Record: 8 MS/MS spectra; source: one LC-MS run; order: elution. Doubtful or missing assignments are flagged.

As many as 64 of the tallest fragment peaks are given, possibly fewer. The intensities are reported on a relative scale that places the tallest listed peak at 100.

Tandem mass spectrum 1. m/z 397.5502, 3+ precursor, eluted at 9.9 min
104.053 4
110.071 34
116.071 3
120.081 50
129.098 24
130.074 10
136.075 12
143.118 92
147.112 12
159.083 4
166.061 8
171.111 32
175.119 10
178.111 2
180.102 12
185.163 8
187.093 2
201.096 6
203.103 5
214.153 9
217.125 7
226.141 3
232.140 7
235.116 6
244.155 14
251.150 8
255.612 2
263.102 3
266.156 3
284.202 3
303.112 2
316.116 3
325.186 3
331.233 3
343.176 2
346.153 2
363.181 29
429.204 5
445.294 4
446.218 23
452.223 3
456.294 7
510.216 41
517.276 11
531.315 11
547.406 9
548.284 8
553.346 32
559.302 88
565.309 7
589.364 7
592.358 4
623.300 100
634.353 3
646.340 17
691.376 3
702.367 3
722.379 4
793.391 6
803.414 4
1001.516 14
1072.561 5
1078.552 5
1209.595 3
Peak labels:
104.053: imm M
175.119: y1
214.153: a2
226.141: b4-H2O^2
232.140: y2
255.612: y4^2
346.153: y3-NH3
363.181: y3
446.218: y4-CH4SO
510.216: y4
559.302: y5-CH4SO
623.300: y5
Interpretation: IQRAVLM[+15.9949]MGR - good, 90%
Elemental formula: C49H91N17O13S2
Observed mass: 1189.629 Da
Specificity: one end was not made by the enzyme

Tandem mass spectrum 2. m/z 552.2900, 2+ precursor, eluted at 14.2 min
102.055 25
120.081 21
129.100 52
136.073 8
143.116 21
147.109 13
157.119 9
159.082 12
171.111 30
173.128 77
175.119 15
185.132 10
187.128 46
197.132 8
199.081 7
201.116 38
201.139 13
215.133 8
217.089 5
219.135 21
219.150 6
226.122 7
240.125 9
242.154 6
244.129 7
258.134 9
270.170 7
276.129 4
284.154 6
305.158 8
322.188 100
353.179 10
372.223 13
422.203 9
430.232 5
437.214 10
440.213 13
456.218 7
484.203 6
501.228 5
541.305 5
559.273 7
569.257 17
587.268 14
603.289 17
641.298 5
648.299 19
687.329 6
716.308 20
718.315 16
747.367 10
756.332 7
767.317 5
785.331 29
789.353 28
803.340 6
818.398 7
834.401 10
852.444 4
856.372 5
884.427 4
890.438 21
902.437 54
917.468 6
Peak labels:
102.055: imm E
120.081: imm F
143.116: a2
171.111: b2
430.232: y4
559.273: y5
687.329: y6
834.401: y7
917.468: b8
Interpretation: VAVFQEKDPA - good, 90%
Elemental formula: C50H78N12O16
Observed mass: 1102.565 Da
Specificity: one end was not made by the enzyme

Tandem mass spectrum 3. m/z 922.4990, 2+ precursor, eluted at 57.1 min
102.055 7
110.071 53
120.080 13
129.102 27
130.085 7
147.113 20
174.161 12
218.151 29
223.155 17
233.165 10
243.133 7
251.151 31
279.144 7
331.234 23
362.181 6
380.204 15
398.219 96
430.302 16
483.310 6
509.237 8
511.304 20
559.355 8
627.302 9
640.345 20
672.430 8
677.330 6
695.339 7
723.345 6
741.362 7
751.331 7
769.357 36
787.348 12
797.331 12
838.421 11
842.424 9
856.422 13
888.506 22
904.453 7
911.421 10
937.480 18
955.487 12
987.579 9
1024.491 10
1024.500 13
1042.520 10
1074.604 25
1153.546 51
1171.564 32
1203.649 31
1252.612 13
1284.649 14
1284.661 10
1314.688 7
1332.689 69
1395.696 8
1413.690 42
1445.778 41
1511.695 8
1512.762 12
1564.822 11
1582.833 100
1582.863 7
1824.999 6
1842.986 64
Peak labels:
102.055: imm E
110.071: imm H
120.080: imm F
129.102: y1-H2O
130.085: y1-NH3
147.113: y1
218.151: y2
223.155: internal-IH-CO
233.165: a2
243.133: internal-LE
251.151: internal-IH
331.234: y3
380.204: b3-H2O
398.219: b3
430.302: y4
483.310: a4
509.237: internal-HLEE
511.304: b4
640.345: b5
672.430: y6
856.422: b7
888.506: y8
937.480: b8-H2O
955.487: b8
987.579: y9
1042.520: b9
1074.604: y10
1153.546: b10-H2O
1171.564: b10
1203.649: y11
1284.649: b11
1314.688: y12-H2O
1332.689: y12
1413.690: b12
1445.778: y13
1512.762: b13
1564.822: y14-H2O
1582.833: y14
1842.986: prec
Interpretation: FIHLEESVSELEVLAK as its M+1 isotope - firm, 99%
Elemental formula: C84H135N19O27
Observed mass: 1842.983 Da (M+1 peak)

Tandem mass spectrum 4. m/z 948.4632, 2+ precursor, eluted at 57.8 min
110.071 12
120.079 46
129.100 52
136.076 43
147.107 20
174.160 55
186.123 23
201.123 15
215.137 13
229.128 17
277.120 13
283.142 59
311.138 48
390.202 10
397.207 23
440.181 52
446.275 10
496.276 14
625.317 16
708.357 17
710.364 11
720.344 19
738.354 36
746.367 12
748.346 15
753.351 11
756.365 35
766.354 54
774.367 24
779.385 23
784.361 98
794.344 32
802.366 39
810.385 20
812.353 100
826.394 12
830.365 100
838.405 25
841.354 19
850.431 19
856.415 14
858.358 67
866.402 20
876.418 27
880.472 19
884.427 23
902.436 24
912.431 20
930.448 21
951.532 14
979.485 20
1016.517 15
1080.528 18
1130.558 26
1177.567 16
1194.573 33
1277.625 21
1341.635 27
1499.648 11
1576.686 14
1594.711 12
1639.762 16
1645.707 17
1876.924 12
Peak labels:
120.079: imm F
136.076: imm Y
283.142: a2
311.138: b2
390.202: internal-FEL
440.181: b3
708.357: y6
779.385: y7
850.431: y8
979.485: y9
1080.528: y10
1194.573: y11
1341.635: y12
Interpretation: YFELFNTEAAM[+15.9949]DSIVK as its M+2 isotope - good, 90%
Elemental formula: C86H128N18O28S
Observed mass: 1894.912 Da (M+2 peak)

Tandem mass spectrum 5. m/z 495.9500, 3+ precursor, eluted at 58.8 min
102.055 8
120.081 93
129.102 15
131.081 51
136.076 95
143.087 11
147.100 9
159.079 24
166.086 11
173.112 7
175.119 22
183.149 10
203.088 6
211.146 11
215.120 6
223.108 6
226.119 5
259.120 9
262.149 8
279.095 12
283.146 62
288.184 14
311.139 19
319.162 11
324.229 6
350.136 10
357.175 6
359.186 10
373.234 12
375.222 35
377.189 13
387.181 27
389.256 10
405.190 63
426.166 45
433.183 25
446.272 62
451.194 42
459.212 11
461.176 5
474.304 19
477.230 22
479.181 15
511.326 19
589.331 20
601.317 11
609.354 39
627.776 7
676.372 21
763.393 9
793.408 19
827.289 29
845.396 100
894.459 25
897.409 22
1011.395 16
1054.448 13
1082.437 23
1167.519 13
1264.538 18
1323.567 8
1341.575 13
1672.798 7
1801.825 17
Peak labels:
175.119: y1
183.149: a2
211.146: b2
262.149: y2
324.229: b3
474.304: y4
589.331: y5
609.354: b6
676.372: y6
763.393: y7
Interpretation: IPIVADLSSDVLSR as its M+1 isotope - good, 90%
Elemental formula: C65H113N17O22
Observed mass: 1484.828 Da (M+1 peak)

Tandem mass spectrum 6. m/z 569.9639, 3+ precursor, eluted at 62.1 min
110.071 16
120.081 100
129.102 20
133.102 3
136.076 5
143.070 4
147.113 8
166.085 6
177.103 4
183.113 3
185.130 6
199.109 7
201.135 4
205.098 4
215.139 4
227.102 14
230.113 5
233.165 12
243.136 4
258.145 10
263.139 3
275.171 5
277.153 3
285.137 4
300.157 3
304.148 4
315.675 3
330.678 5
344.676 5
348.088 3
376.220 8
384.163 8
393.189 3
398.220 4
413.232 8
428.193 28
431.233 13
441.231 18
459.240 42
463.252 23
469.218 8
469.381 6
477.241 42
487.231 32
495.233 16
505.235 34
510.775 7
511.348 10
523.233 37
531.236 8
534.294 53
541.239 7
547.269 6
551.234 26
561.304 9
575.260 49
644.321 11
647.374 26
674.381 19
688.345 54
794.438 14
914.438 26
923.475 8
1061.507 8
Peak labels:
110.071: imm H
120.081: imm F
129.102: y1-H2O
136.076: imm Y
147.113: y1
185.130: internal-LA
199.109: internal-PE-CO
227.102: internal-PE
230.113: internal-TQ
258.145: y2-NH3
263.139: a2
275.171: y2
285.137: internal-HF
315.675: y6-NH3^2
344.676: b5^2
376.220: y3
398.220: internal-HFL
428.193: b3
463.252: y4
510.775: y9^2
534.294: y5
547.269: a4
575.260: b4
647.374: y6
688.345: b5
794.438: y7
914.438: b7
923.475: y8
1061.507: b8
Interpretation: [+26.0157]-TYHFLPEFLASTQK - good, 85%
Observed mass: 1706.870 Da

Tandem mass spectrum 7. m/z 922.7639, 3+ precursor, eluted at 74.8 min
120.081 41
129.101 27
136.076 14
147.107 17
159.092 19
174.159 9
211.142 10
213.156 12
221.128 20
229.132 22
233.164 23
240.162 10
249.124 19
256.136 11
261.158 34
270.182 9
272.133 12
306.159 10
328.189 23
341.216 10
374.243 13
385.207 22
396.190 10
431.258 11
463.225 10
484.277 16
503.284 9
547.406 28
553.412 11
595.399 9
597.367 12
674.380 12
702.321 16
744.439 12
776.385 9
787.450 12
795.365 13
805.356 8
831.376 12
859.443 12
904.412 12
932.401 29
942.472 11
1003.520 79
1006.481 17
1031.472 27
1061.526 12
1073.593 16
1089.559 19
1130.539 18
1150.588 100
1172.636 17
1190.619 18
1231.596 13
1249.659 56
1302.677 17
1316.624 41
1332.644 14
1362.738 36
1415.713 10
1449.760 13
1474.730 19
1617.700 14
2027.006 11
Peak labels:
120.081: imm F
159.092: imm W
306.159: a2
702.321: y6
932.401: y8
1031.472: y9
1130.539: y10
1231.596: y11
1332.644: y12
1474.730: y14
Interpretation: WFDDSWNNLIAATTVVTESHDTSR as its M+1 isotope - fair, 75%; WFDDSWNN[+0.9840]LIAATTVVTESHDTSR - speculative, 10%; WFDDSWN[+0.9840]NLIAATTVVTESHDTSR - speculative, 5%
The extra dalton could be deamidation or an isotope peak.
Observed mass: 2765.270 Da (M+1 peak)

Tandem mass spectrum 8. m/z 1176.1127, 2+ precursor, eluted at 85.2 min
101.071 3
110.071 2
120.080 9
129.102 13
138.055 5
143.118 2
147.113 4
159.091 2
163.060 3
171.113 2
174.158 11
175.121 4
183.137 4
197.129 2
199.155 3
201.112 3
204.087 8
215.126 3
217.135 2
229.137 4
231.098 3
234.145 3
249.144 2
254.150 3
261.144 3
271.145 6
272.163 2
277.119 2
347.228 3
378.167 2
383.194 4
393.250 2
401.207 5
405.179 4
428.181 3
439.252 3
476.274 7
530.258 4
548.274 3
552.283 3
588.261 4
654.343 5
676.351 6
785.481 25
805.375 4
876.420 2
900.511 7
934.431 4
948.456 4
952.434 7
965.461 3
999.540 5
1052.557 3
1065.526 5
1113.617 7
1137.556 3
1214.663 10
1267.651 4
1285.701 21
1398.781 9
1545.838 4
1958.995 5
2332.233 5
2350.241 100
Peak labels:
101.071: imm Q
120.080: imm F
129.102: y1-H2O
143.118: a2
147.113: y1
171.113: b2
234.145: y2
254.150: b3-H2O
272.163: b3
347.228: y3
378.167: internal-TEF
383.194: b4-H2O
401.207: b4
405.179: internal-FEQ
476.274: y4
530.258: b5-H2O
548.274: b5
785.481: y7
805.375: b7
900.511: y8
934.431: b8-H2O
952.434: b8
1065.526: b9
1113.617: y10
1214.663: y11
1285.701: y12
1398.781: y13
1545.838: y14
Interpretation: AVTEFEQFIATNVDPLVELSK as its M+1 isotope - firm, 99%
Elemental formula: C107H168N24O35
Observed mass: 2350.211 Da (M+1 peak)

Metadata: Peptides were produced with trypsin as the protease.